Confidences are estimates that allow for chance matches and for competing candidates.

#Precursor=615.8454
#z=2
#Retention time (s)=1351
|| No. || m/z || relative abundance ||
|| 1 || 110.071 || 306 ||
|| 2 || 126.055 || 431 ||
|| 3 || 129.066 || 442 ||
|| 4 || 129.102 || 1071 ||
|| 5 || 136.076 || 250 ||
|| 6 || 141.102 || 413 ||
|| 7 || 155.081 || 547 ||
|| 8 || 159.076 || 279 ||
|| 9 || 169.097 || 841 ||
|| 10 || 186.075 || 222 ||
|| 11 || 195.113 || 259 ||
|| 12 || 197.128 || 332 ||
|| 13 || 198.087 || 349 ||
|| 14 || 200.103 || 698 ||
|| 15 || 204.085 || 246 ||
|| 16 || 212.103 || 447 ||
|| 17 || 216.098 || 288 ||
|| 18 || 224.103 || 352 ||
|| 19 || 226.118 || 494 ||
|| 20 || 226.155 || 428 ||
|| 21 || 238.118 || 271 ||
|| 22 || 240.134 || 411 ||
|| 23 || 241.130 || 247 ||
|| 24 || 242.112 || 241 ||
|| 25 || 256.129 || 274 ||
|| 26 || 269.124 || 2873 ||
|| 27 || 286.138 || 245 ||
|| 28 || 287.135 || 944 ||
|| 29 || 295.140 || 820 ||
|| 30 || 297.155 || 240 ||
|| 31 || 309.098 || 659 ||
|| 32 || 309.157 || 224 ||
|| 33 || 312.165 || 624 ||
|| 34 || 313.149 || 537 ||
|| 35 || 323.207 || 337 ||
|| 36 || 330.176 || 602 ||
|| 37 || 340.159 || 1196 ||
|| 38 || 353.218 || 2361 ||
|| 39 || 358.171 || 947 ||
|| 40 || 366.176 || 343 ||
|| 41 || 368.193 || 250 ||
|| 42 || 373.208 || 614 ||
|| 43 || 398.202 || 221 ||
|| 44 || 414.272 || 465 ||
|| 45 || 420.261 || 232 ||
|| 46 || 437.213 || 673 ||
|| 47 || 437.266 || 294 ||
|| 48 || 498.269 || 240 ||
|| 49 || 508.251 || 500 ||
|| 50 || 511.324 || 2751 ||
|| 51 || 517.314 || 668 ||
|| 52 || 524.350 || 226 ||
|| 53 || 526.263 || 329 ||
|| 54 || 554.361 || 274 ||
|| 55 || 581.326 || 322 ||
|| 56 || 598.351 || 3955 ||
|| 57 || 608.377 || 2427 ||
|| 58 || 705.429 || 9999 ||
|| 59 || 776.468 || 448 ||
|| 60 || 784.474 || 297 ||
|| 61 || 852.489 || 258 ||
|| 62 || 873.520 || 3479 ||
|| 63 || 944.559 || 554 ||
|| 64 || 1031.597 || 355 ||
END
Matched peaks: y4+ 414.272, y5+ +P 511.324, y6+ +P 608.377, y7+ +P 705.429, y7++ 353.218, y8+ +A 776.468, y9+ +P 873.520, y9++ 437.266, y10+ +A 944.559, y11+ +S 1031.597, b2+ +AG 129.066, b3+ +A 200.103, b4+ +S 287.135, b5+ +A 358.171, b7+ +PA 526.263, b4-H2O+ 269.124, b5-H2O+ 340.159, b6-H2O+ 437.213, b7-H2O+ 508.251, a5+ 330.176, a7+ 498.269, int(AP-CO) 141.102, int(AS) 159.076, int(AP) 169.097, int(PP) 195.113, int(GAS-H2O) 198.087, int(GAS) 216.098, int(PK) 226.155, int(SAP-H2O) 238.118, int(APA) 240.134, int(SAP) 256.129, int(PPK) 323.207, int(PPPK) 420.261, int(PPPPK) 517.314
Putative peptide: AGASAPAPPPPKVA (99%)
From protein: Dihydrolipoamide acetyltransferase component of pyruvate dehydrogenase complex (LOC103512808, A0A3Q0J0I9)
Position in protein: 167-180
Measured neutral mass: 1229.676 Da

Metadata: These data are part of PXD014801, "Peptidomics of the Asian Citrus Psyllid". Organism: Diaphorina citri. The workflow contained no protease digestion step. The spectra were recorded on Orbitrap Fusion Lumos.